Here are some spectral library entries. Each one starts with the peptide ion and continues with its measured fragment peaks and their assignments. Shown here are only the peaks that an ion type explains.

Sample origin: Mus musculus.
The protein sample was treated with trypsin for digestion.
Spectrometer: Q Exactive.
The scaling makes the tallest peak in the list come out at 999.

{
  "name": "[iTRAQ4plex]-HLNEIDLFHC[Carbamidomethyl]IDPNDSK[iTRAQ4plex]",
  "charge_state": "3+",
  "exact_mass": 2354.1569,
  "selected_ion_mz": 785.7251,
  "peaks": [[110.071, 750, "imm. H"], [120.081, 295, "imm. F"], [133.043, 76, "imm. C(cam)"], [145.108, 310, "intact tag"], [229.118, 67, "internal-ID"], [244.093, 60, "internal-NE"], [282.168, 131, "b1+"], [285.135, 108, "internal-FH"], [291.215, 446, "y1+"], [298.097, 113, "internal-HC[Carbamidomethyl]"], [357.176, 58, "internal-LNE"], [358.159, 69, "internal-EID"], [378.247, 872, "y2+"], [395.251, 77, "b2+"], [433.728, 106, "b6++"], [491.282, 66, "b3-H2O+"], [493.274, 126, "y3+"], [509.293, 144, "b3+"], [526.207, 120, "internal-HC[Carbamidomethyl]ID"], [607.319, 131, "y4+"], [610.342, 98, "a4+"], [620.323, 130, "b4-H2O+"], [638.337, 474, "b4+"], [686.361, 76, "y5-H2O+"], [687.340, 84, "y5-NH3+"], [703.343, 65, "b10-H2O++"], [704.370, 999, "y5+"], [751.424, 91, "b5+"], [819.397, 124, "y6+"], [866.449, 564, "b6+"], [932.478, 66, "y7+"], [979.533, 236, "b7+"], [1092.511, 69, "y8+"], [1126.601, 110, "b8+"]]
}
Confidence: 99%

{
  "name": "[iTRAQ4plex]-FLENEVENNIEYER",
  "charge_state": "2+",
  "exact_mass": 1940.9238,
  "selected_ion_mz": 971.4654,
  "peaks": [[112.087, 77, "imm. R-NH3"], [120.081, 91, "imm. F"], [136.076, 213, "imm. Y"], [145.108, 999, "intact tag"], [158.092, 118, "y1-NH3+"], [175.119, 856, "y1+"], [216.097, 80, "internal-EN-CO"], [226.082, 113, "internal-EN-H2O"], [228.135, 88, "internal-NI"], [229.093, 114, "internal-NN"], [244.093, 194, "internal-EN"], [264.183, 345, "a1+"], [292.177, 952, "b1+"], [293.113, 91, "internal-EY"], [304.161, 132, "y2+"], [343.161, 106, "internal-NEV"], [357.177, 81, "internal-LEN"], [373.135, 95, "internal-ENE"], [377.266, 77, "a2+"], [405.261, 271, "b2+"], [450.199, 143, "y3-NH3+"], [467.224, 358, "y3+"], [471.221, 85, "internal-ENNI"], [506.307, 124, "a3+"], [534.304, 466, "b3+"], [596.267, 135, "y4+"], [648.347, 381, "b4+"], [709.352, 90, "y5+"], [749.393, 137, "a5+"], [777.389, 455, "b5+"], [806.367, 127, "y6-NH3+"], [823.396, 181, "y6+"], [876.463, 92, "b6+"], [920.411, 107, "y7-NH3+"], [937.434, 315, "y7+"], [1066.479, 273, "y8+"], [1165.549, 393, "y9+"], [1294.586, 149, "y10+"], [1408.635, 263, "y11+"], [1519.666, 84, "y12-H2O+"], [1537.672, 147, "y12+"], [1538.686, 162, "y12+ 13C"], [1650.761, 162, "y13+"]]
}
Confidence: 99%

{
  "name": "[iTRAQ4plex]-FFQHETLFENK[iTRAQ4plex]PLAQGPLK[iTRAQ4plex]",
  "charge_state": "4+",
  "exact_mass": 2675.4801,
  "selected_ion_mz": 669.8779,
  "peaks": [[110.071, 617, "imm. H"], [120.081, 324, "imm. F"], [145.108, 508, "intact tag"], [291.215, 999, "y1+"], [292.178, 164, "b1+"], [352.685, 295, "b4++"], [404.298, 207, "y2+"], [417.206, 343, "b5++"], [458.725, 366, "b6-H2O++"], [467.730, 310, "b6++"], [501.352, 244, "y3+"], [539.307, 276, "a3+"], [558.373, 385, "y4+"], [567.305, 581, "b3+"], [663.361, 146, "internal-FENK[iTRAQ4plex]"], [676.364, 108, "a4+"], [686.360, 96, "b4-H2O+"], [704.360, 124, "b4+"], [815.484, 152, "y12++"], [967.608, 243, "y8+"], [1193.642, 185, "b18++"]]
}
Confidence: 99%

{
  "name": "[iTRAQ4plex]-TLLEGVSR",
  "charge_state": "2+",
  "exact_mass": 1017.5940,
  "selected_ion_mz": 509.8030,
  "peaks": [[145.108, 528, "intact tag"], [158.092, 243, "y1-NH3+"], [175.119, 834, "y1+"], [218.161, 625, "a1+"], [245.124, 336, "y2-NH3+"], [246.156, 950, "b1+"], [262.151, 82, "y2+"], [300.155, 129, "internal-LEG"], [331.247, 67, "a2+"], [359.240, 622, "b2+"], [401.215, 101, "y4-NH3+"], [418.240, 921, "y4+"], [444.330, 171, "a3+"], [472.326, 257, "b3+"], [500.799, 149, "parent-H2O++"], [529.271, 70, "y5-H2O+"], [530.255, 77, "y5-NH3+"], [547.283, 529, "y5+"], [601.367, 155, "b4+"], [658.389, 372, "b5+"], [660.367, 717, "y6+"], [773.451, 999, "y7+"]]
}
Confidence: 99%

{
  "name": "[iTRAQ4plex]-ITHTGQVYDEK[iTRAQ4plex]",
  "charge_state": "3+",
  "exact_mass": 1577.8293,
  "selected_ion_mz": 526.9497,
  "peaks": [[101.071, 119, "imm. Q"], [110.072, 108, "imm. H"], [136.076, 318, "imm. Y"], [145.108, 144, "intact tag"], [159.077, 53, "internal-TG"], [186.088, 69, "internal-GQ"], [211.119, 45, "internal-TH-CO"], [239.114, 77, "internal-TH"], [248.654, 219, "b3++"], [258.193, 60, "b1+"], [279.098, 47, "internal-YD"], [287.135, 67, "internal-TGQ"], [290.173, 176, "b4-H2O++"], [291.215, 610, "y1+"], [299.178, 219, "b4++"], [318.683, 239, "b5-H2O++"], [327.688, 249, "b5++"], [341.231, 39, "b2-H2O+"], [359.242, 104, "b2+"], [382.713, 174, "b6-H2O++"], [391.718, 660, "b6++"], [402.247, 401, "y2-H2O+"], [420.258, 999, "y2+"], [441.252, 49, "b7++"], [468.306, 174, "a3+"], [478.290, 44, "b3-H2O+"], [496.301, 209, "b3+"], [517.275, 42, "y3-H2O+"], [535.285, 555, "y3+"], [579.339, 54, "b4-H2O+"], [597.350, 52, "b4+"], [636.361, 88, "b5-H2O+"], [654.371, 174, "b5+"], [680.339, 39, "y4-H2O+"], [698.350, 614, "y4+"], [754.435, 40, "a6+"], [764.420, 35, "b6-H2O+"], [782.430, 149, "b6+"], [797.418, 162, "y5+"], [908.449, 41, "y6-NH3+"]]
}
Confidence: 99%